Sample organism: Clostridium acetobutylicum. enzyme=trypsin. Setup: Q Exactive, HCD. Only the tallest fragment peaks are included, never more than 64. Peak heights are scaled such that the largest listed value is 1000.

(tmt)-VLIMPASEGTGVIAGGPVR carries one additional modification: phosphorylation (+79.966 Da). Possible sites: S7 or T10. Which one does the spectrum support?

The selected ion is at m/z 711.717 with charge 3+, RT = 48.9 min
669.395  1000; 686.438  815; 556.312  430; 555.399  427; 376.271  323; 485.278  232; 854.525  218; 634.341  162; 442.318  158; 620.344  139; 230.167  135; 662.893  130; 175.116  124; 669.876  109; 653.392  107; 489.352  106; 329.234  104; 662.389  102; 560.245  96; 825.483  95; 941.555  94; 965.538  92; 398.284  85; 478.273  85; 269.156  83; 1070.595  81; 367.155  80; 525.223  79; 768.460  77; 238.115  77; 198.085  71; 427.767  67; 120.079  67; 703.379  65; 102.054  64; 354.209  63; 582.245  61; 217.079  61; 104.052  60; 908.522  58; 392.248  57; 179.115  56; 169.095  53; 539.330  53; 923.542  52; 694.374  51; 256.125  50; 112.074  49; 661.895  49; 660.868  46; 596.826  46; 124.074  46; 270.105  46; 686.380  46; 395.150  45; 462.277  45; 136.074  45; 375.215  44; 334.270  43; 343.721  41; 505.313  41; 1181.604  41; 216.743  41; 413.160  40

Placement on T10 fits b7 at 941.555 and b8 at 1070.595; placement on S7 does not. The site of modification is T10; the peptide is (tmt)-VLIMPASEGT(ph)GVIAGGPVR.

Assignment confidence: almost certain
Ion assignments: 102.054 -> E immonium | 104.052 -> M immonium | 169.095 -> int. PA | 175.116 -> y1 | 217.079 -> int. SE | 230.167 -> cleaved tag | 238.115 -> int. PAS-H2O | 256.125 -> int. PAS | 329.234 -> b1 | 354.209 -> y3-NH3 | 442.318 -> b2 | 485.278 -> y5 | 555.399 -> b3 | 556.312 -> y6 | 669.395 -> y7 | 686.438 -> b4 | 768.460 -> y8 | 825.483 -> y9 | 854.525 -> b6 | 908.522 -> y10-H3PO4 | 923.542 -> b7-H2O | 941.555 -> b7 | 965.538 -> y11-H3PO4 | 1070.595 -> b8 | 1181.604 -> y13-H3PO4